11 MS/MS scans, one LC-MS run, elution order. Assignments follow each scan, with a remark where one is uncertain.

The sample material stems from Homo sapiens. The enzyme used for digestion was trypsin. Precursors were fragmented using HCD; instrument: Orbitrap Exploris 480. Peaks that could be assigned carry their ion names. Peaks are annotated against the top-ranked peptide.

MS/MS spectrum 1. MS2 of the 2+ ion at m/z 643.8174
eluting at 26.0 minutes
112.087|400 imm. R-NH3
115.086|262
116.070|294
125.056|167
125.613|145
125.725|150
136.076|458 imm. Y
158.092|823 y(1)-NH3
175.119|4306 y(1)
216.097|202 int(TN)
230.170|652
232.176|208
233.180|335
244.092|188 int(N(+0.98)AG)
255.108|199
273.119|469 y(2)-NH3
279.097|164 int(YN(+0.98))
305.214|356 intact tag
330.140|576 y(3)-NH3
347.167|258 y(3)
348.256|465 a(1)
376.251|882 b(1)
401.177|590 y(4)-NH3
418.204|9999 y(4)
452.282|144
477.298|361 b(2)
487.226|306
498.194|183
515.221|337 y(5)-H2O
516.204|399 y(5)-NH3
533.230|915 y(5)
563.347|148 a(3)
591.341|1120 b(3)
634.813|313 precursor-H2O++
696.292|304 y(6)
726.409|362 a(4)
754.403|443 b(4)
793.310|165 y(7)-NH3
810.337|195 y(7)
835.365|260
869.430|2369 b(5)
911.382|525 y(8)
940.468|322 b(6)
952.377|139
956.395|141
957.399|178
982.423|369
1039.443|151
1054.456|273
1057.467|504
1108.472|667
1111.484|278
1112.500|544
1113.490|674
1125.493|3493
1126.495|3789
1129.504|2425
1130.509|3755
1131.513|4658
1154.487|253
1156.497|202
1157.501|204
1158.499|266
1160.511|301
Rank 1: (+304.21)-ATNYN(+0.98)AGDR, probability 99%
Cleavages seen: 7 of 8
From protein: Lysozyme C (LYZ, P61626)

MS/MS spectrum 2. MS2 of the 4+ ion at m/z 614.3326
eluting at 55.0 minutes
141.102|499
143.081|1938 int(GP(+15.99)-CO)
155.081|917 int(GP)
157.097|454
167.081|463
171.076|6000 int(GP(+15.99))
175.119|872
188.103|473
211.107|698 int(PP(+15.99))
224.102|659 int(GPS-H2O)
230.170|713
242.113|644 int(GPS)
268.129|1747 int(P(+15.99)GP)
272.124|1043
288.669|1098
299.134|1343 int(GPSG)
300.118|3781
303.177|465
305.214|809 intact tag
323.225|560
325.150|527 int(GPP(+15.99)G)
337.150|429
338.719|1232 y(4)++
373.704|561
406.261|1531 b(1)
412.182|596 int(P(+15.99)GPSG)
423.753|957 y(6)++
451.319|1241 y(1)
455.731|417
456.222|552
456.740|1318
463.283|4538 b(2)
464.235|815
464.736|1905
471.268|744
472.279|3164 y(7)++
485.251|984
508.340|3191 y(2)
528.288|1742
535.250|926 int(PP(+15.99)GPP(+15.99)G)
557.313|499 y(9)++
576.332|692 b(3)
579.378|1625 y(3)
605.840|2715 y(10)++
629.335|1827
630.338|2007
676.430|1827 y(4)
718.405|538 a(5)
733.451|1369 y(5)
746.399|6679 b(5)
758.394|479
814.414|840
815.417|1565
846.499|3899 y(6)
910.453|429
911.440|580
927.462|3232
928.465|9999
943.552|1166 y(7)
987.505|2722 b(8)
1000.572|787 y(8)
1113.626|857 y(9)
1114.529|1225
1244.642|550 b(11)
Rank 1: (+304.21)-TGP(+15.99)P(+15.99)GPSGISGPP(+15.99)GPP(+15.99)GPAGK(+304.21), probability 75%

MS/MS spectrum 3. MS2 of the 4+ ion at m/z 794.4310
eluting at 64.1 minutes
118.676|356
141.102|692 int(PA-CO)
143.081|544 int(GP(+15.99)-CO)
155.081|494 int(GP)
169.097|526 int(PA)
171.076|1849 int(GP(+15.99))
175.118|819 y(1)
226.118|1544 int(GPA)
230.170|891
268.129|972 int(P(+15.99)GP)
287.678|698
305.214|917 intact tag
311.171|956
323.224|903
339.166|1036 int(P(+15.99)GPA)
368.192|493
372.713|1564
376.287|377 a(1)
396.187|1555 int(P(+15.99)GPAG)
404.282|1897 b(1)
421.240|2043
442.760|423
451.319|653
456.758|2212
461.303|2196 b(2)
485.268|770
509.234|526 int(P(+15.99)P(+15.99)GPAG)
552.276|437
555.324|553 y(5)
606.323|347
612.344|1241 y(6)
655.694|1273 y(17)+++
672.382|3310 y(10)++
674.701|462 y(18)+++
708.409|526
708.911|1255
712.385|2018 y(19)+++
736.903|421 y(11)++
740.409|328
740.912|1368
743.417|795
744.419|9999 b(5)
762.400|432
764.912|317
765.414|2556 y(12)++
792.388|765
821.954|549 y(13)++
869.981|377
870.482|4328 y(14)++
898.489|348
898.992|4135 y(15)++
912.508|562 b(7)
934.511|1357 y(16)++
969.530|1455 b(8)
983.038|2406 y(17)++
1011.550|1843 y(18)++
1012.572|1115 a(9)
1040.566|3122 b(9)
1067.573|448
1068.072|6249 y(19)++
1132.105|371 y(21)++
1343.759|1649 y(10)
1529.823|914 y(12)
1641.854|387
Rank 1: (+304.21)-VGP(+15.99)P(+15.99)GPAGAP(+15.99)GPAGPLGEP(+15.99)GK(+304.21)EGPP(+15.99)GLR, probability 70%

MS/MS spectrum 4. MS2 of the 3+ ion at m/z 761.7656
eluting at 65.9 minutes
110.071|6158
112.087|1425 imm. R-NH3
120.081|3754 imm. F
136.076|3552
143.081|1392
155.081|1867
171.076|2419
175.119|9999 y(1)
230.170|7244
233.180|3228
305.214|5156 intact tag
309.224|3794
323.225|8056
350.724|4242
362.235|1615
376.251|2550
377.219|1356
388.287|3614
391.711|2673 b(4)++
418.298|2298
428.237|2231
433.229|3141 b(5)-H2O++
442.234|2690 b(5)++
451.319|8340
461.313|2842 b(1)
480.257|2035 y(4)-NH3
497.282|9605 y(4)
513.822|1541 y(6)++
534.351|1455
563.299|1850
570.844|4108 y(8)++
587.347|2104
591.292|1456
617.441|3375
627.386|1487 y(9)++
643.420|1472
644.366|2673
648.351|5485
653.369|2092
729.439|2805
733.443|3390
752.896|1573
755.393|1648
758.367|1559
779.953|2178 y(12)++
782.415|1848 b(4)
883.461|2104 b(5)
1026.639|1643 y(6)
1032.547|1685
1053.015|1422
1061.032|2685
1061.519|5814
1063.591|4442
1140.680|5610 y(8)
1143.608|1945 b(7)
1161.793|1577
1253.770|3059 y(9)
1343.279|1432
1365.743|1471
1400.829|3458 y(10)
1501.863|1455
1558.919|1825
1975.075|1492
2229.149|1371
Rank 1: (+304.21)-RLC(+47.98)GTFLGGPK(+304.21)PPQR, probability 85%
Cleavages seen: 9 of 14
From protein: Cathepsin B (CTSB, P07858)

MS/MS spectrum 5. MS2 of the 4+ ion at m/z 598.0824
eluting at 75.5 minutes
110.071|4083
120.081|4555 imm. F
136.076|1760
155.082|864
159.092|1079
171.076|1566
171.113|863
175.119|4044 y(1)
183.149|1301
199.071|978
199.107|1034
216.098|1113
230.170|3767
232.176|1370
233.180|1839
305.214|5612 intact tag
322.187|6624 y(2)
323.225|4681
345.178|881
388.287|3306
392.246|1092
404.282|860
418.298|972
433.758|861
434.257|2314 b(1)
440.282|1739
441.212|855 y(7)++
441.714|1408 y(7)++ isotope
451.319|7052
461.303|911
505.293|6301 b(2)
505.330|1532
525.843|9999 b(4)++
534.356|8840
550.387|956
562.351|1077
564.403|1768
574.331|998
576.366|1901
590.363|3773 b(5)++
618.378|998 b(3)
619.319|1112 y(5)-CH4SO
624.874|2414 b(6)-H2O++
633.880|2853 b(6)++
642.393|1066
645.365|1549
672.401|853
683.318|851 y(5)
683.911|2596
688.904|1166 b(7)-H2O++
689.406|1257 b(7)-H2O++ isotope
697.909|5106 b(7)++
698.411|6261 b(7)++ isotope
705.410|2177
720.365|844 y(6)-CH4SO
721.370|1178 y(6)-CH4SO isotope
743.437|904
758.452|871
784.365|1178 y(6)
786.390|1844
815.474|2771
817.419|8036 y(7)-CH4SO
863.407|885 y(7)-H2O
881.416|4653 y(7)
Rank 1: (+304.21)-EALK(+304.21)ESQLPTVM(+15.99)DFR as its M+1 isotope, probability 98%
Cleavages seen: 12 of 14
From protein: Apolipoprotein B-100 (APOB, P04114)

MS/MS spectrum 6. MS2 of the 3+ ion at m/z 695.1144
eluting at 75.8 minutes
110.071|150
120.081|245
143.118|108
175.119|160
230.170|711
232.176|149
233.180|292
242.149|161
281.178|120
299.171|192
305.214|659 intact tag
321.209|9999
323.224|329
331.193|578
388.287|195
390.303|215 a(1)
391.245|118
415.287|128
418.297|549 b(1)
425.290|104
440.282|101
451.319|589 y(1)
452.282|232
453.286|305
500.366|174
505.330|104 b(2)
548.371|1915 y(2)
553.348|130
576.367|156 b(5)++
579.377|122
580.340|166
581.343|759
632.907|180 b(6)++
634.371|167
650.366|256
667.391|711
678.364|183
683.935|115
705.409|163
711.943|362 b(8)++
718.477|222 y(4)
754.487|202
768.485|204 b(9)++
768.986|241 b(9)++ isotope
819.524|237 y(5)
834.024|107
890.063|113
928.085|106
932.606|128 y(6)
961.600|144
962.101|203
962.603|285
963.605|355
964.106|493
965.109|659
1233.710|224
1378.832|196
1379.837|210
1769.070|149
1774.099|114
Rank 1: (+304.21)-ISE(+14.02)AK(+304.21)LTGIPK(+304.21), probability 60%

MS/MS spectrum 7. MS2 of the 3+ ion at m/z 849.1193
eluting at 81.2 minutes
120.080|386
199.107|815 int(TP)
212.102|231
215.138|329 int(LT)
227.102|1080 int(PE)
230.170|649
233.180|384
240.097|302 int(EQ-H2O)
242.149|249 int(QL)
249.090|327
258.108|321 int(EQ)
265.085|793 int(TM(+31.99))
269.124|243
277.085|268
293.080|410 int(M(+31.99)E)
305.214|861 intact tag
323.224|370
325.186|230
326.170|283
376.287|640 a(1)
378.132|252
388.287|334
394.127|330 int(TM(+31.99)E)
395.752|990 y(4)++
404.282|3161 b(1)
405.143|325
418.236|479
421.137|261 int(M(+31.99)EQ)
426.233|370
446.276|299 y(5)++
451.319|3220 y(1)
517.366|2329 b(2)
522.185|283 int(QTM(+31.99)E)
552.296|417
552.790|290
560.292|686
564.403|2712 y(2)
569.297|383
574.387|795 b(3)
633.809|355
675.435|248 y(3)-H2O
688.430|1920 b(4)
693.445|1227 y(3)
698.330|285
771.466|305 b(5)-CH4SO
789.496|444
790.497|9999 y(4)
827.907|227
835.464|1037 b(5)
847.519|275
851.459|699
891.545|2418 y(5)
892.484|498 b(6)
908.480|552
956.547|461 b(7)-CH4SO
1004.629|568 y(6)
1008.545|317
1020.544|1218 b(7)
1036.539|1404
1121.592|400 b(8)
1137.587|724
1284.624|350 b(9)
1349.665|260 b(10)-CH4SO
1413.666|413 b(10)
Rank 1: (+304.21)-VIGNM(+15.99)GQTM(+31.99)EQLTPELK(+304.21), probability 90%
Cleavages seen: 16 of 16
From protein: Apolipoprotein B-100 (APOB, P04114)

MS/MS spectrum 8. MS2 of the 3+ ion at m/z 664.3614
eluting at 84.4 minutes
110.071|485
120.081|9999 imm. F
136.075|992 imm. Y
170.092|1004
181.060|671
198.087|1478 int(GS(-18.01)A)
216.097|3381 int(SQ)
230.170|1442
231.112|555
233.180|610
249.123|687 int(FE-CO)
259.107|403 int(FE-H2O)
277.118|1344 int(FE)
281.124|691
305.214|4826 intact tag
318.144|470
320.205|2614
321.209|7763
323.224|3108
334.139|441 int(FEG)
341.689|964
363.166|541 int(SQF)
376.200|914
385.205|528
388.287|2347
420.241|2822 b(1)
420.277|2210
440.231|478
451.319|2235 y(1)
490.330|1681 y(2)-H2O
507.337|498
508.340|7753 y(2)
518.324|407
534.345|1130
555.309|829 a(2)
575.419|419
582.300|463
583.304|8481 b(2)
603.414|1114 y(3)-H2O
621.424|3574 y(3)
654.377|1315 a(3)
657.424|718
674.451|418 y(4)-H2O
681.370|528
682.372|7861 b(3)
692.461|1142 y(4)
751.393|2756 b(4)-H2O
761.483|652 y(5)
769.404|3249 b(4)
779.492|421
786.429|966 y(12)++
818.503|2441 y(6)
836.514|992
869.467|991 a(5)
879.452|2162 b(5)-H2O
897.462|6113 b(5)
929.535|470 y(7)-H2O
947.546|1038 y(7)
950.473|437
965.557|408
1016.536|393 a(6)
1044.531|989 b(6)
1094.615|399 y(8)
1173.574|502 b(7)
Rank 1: (+304.21)-DYVSQFEGS(-18.01)ALGK(+304.21), probability 70%; (+304.21)-DYVSQFE(-18.01)GSALGK(+304.21), probability 15%
These differ only in where the modification sits.
From protein: Apolipoprotein A-I (APOA1, P02647)

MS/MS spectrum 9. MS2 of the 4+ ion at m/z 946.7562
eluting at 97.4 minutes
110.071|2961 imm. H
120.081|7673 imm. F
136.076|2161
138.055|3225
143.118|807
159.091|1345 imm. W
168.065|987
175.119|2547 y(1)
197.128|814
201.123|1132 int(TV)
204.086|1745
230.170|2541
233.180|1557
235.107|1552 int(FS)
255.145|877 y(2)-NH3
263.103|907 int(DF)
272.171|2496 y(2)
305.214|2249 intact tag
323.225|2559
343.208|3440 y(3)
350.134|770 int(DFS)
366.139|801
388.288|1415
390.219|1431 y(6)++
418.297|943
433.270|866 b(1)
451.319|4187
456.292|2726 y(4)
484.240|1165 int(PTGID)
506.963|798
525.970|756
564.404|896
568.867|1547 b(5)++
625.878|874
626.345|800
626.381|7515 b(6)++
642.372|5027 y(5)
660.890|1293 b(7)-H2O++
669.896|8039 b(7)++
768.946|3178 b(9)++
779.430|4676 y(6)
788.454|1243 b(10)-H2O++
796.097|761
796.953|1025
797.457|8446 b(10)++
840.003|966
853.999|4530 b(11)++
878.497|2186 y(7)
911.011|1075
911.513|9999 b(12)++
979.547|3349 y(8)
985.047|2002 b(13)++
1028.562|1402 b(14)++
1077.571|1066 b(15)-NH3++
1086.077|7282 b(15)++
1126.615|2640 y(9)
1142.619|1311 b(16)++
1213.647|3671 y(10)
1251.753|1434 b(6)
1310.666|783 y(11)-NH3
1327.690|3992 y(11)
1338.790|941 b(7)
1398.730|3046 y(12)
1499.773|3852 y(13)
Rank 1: (+304.21)-QK(+304.21)TGLDSPTGIDFSDITANSFTVHWIAPR as its M+1 isotope, probability 99%
Cleavages seen: 24 of 28
From protein: Fibronectin (FN1, P02751)

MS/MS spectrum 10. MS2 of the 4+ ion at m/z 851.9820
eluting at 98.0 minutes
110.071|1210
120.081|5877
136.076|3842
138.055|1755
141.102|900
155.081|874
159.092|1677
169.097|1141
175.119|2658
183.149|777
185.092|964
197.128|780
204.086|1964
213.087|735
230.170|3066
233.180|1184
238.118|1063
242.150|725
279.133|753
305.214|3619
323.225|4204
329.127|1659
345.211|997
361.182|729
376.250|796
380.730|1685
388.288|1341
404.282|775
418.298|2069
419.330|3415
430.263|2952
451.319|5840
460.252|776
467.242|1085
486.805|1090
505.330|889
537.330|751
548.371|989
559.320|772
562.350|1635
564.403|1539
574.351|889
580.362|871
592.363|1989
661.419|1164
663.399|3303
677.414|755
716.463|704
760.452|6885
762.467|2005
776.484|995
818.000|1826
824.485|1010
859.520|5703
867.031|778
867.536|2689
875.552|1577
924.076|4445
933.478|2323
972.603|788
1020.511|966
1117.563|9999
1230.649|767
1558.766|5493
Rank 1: unknown

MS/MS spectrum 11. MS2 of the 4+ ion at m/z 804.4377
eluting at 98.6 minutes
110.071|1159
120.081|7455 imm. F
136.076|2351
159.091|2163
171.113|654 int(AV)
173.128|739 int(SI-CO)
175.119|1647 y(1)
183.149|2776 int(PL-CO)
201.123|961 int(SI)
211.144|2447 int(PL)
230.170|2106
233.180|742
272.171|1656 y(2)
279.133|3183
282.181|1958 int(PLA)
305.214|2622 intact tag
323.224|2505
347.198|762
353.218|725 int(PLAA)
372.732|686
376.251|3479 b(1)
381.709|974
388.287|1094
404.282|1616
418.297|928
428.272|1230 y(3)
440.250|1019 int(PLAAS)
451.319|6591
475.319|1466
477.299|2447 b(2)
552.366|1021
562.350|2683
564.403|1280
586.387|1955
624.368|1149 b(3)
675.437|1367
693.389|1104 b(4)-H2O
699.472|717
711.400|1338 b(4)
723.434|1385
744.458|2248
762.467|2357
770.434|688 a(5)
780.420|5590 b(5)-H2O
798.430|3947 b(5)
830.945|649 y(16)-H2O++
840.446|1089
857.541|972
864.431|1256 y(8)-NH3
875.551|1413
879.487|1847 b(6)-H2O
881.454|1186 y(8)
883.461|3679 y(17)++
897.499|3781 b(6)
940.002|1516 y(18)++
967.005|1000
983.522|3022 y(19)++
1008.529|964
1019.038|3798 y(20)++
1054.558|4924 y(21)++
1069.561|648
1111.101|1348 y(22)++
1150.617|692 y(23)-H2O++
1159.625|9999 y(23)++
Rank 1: (+304.21)-ATFSSVPLAASISAVSLEVAQPGPSN(+0.98)RPR, probability 90%
Cleavages seen: 16 of 28
From protein: Basement membrane-specific heparan sulfate proteoglycan core protein (HSPG2, P98160)